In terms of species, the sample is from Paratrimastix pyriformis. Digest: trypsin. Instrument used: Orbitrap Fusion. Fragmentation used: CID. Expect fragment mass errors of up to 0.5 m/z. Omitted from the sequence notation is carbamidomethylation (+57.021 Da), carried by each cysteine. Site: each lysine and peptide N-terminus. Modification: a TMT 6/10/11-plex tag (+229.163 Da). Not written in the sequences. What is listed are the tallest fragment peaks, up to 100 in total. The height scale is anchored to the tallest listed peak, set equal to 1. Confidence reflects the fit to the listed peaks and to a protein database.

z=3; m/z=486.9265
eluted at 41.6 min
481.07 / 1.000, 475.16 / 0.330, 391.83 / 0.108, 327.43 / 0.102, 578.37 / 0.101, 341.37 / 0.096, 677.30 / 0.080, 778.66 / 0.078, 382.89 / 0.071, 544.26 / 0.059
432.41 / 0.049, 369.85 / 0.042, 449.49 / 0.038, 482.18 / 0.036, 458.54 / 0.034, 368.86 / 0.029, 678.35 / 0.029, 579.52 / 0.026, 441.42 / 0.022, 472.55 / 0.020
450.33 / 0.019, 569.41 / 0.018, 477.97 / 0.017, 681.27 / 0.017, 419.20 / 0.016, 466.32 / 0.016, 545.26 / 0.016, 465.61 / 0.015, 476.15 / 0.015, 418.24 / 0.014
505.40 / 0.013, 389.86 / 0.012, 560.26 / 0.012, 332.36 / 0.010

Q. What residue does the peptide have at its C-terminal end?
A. Arginine, written R.

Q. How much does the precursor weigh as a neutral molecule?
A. Neutral mass = 3 × (m/z − 1.00728) = 1457.758 Da.

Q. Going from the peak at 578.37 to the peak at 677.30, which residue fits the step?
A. Delta = 98.93; match: valine (V) (residue mass 99.07).

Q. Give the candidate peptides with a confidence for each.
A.
#1 AQDHTVQQFR	99%

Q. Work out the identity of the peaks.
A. 578.37 y4, 677.30 y5, 458.54 y7++, 544.26 b3, 341.37 b4++, 391.83 b5++, 441.42 b6++, 382.89 b5-H2O++, 481.07 prec-H2O+++, 545.26 b3 isotope, 579.52 y4 isotope, 678.35 y5 isotope

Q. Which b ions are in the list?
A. b3, b4, b5 and b6.